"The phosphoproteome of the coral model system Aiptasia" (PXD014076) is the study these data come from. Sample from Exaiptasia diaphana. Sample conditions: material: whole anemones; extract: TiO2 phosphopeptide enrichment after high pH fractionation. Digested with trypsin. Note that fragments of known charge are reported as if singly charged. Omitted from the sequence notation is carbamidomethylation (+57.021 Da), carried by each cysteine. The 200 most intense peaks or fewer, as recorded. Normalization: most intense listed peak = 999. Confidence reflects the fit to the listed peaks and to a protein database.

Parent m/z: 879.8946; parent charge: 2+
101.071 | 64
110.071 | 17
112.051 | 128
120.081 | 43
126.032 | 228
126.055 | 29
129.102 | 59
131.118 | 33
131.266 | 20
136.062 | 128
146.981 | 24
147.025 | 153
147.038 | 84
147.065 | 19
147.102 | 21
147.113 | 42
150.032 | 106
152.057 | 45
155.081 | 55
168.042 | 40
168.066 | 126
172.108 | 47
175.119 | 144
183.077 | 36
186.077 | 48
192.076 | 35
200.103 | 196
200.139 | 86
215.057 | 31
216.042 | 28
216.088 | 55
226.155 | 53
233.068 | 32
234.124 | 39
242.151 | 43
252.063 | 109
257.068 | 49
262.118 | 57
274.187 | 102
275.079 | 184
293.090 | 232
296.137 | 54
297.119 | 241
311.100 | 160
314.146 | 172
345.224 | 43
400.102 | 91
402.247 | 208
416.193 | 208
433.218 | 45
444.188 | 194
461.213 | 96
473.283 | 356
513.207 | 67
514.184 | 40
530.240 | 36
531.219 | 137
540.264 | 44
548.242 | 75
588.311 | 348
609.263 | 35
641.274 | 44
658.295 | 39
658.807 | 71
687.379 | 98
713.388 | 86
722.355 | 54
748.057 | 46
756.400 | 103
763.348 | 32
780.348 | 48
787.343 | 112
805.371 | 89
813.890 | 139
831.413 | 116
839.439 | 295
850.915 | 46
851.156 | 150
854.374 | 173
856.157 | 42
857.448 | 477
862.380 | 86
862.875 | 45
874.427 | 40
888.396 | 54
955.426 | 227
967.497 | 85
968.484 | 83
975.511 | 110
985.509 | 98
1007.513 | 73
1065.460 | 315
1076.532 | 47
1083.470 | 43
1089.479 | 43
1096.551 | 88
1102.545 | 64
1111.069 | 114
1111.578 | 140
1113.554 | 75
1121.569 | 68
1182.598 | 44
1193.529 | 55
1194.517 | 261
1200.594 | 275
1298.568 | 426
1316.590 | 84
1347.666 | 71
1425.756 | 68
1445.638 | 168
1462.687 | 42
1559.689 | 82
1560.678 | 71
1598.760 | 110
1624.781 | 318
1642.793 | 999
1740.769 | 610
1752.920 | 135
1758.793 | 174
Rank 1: QANFSQQTS(ph)VDAGAVR (99%)
Modifications: phosphorylation on S9 | Monoisotopic mass: 1757.7734 Da | Precursor mass error: +0.7 ppm | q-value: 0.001 | Source protein: EF-hand domain-containing protein (A0A913WUP8) | Protein positions: 175-190
Annotated peaks: 857.448 is y9-H3PO4; 1298.568 is y12; 473.283 is y5; 588.311 is y6; 1200.594 is y12-H3PO4; 1194.517 is y11-NH3; 297.119 is b3-NH3; 955.426 is y9; 402.247 is y4; 200.103 is b2; 444.188 is b4-NH3; 854.374 is y8; 314.146 is b3; 1445.638 is y13; 175.119 is y1; 531.219 is b5-NH3; 787.343 is b7-NH3; 756.400 is y8-H3PO4; 274.187 is y2; 687.379 is y7; 985.509 is y10-H3PO4; 461.213 is b4; 1316.590 is b13-H3PO4; 1559.689 is y14; 1113.554 is y11-H3PO4; 548.242 is b5; 1347.666 is y13-H3PO4; 101.071 is a1; 262.118 is internal NF; 1193.529 is y11-H2O; 296.137 is b3-H2O; 780.348 is y14²⁺; 172.108 is a2; 433.218 is a4; 641.274 is y12-NH3²⁺; 120.081 is imm F; 345.224 is y3; 658.295 is b6-H2O; 234.124 is internal NF-CO; 530.240 is b5-H2O; 183.077 is b2-NH3